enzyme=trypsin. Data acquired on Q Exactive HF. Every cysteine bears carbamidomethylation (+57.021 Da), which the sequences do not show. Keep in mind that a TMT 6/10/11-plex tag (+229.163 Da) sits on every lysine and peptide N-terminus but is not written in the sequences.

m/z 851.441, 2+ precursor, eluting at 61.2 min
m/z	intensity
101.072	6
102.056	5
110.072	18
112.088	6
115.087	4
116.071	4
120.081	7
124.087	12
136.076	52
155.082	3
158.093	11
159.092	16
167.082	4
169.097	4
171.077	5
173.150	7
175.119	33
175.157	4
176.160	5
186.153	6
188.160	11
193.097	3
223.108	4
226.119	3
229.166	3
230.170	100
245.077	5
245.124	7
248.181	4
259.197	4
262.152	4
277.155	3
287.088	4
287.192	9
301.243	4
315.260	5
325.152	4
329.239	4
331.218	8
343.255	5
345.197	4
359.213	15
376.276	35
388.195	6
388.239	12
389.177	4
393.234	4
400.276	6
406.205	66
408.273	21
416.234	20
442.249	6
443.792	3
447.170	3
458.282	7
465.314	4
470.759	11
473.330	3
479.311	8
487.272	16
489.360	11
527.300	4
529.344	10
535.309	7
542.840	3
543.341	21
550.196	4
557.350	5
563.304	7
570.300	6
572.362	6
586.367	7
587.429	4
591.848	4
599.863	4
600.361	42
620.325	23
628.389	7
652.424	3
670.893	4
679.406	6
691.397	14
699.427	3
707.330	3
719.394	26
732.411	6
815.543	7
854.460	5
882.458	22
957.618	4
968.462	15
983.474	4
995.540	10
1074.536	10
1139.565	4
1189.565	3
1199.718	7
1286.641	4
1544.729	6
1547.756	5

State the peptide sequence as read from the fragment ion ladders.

The precursor is at m/z 851.441, its charge is 2+, and its neutral mass is 1700.867 Da.

y series, reading in from the C-terminus, initial value water plus a proton (19.018):
y1 175.119: +156.101 = R
y2 262.152: +87.033 = S
y4 406.205: +144.053 = a mass that would fit G + S
y? 707.330: +301.125 = a mass that would fit D + W
y? 983.474: +276.144 = a mass that would fit L/I + Y
y? 1139.565: +156.091 = a mass that would fit R, or G + V
y? 1286.641: +147.076 = F
Spacing between the final y ion and MH+: 415.23 = a mass that would fit W, or A + D, or E + G, after taking off the terminal +229.16

Reading the b ions from the N-terminus, with a proton (1.007) as the start:
b1 287.192: +286.185 = G with the terminal +229.16
b2 416.234: +129.042 = E
b3 563.304: +147.070 = F
b4 620.325: +57.021 = G
b5 719.394: +99.069 = V
b6 882.458: +163.064 = Y
b7 995.540: +113.082 = L/I

Together the steps give GEFGVYL(301.125 Da)(144.053 Da)SR, with each open stretch written as its mass. Mass does not tell L from I, so L stands for either.

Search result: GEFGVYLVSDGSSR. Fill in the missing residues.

VSD accounts for the 301.125 gap (calc. 301.127).
GS accounts for the 144.053 gap (calc. 144.053).
The peptide's calculated mass is 1700.857 Da.

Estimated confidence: firm
Fragment matches: 102.056 = imm(E), 112.088 = imm(R-NH3), 120.081 = imm(F), 136.076 = imm(Y), 158.093 = y1-NH3+, 175.119 = y1+, 230.170 = intact tag, 245.124 = y2-NH3+, 259.197 = a1+, 262.152 = y2+, 287.192 = b1+, 388.195 = y4-H2O+, 388.239 = a2+, 389.177 = y4-NH3+, 406.205 = y4+, 416.234 = b2+, 535.309 = a3+, 563.304 = b3+, 620.325 = b4+, 691.397 = a5+, 707.330 = y7+, 719.394 = b5+, 854.460 = a6+, 882.458 = b6+, 983.474 = y9+, 995.540 = b7+, 1139.565 = y11+, 1286.641 = y12+